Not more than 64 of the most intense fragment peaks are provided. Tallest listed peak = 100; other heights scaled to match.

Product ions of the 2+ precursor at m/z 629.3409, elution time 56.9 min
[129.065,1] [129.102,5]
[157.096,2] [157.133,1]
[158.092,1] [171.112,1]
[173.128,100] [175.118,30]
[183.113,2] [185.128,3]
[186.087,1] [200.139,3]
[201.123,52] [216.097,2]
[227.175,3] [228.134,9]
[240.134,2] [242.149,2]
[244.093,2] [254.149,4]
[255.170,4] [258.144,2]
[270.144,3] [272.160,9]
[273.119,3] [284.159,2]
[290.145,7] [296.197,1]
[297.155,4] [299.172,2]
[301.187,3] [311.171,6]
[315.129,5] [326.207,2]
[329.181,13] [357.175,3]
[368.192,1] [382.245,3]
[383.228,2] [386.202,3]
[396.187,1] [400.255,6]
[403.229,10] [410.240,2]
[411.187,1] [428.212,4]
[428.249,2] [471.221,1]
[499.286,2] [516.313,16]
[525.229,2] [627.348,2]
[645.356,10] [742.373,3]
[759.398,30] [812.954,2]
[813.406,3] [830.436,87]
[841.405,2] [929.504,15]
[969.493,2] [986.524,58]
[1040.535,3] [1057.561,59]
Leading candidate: SLAGVANQ(deam)LLDR
Confidence: 0.98
Alternative assignments: n/a
PTMs: deamidation on Q8
Theoretical neutral mass: 1256.6725 Da
Organism: Homo sapiens
Measured neutral mass: 1256.667 Da
Peaks accounted for:
[129.065,1] [int(AG)] [129.102,5] [int(GV-28)]
[157.096,2] [int(GV)] [157.133,1] [int(LA-28)]
[158.092,1] [y1-17] [171.112,1] [int(VA)]
[173.128,100] [a2] [175.118,30] [y1]
[183.113,2] [b2-18] [185.128,3] [int(LA)]
[186.087,1] [int(AN)] [200.139,3] [none]
[201.123,52] [b2] [216.097,2] [int(NQ(deam)-28)]
[227.175,3] [int(LL)] [228.134,9] [int(AGV)]
[240.134,2] [none] [242.149,2] [int(LAG)]
[244.093,2] [int(NQ(deam))] [254.149,4] [b3-18]
[255.170,4] [none] [258.144,2] [none]
[270.144,3] [none] [272.160,9] [b3]
[273.119,3] [y2-17] [284.159,2] [none]
[290.145,7] [y2] [296.197,1] [none]
[297.155,4] [none] [299.172,2] [int(AGVA)]
[301.187,3] [a4] [311.171,6] [b4-18]
[315.129,5] [int(ANQ(deam))] [326.207,2] [none]
[329.181,13] [b4] [357.175,3] [int(NQ(deam)L)]
[368.192,1] [none] [382.245,3] [none]
[383.228,2] [none] [386.202,3] [y3-17]
[396.187,1] [none] [400.255,6] [a5]
[403.229,10] [y3] [410.240,2] [b5-18]
[411.187,1] [none] [428.212,4] [int(ANQ(deam)L)]
[428.249,2] [b5] [471.221,1] [none]
[499.286,2] [b6] [516.313,16] [y4]
[525.229,2] [none] [627.348,2] [y5-18]
[645.356,10] [y5] [742.373,3] [b8]
[759.398,30] [y6] [812.954,2] [none]
[813.406,3] [y7-17] [830.436,87] [y7]
[841.405,2] [none] [929.504,15] [y8]
[969.493,2] [y9-17] [986.524,58] [y9]
[1040.535,3] [y10-17] [1057.561,59] [y10]

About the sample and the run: Sample species: Homo sapiens. The sample: clinical group: histologically normal; time: adult; material: liver; extract: basic reversed-phase peptide fractionation; method: basic reversed-phase fractionation, LTQ Orbitrap Velos; fraction: 10. Dissociation method: HCD.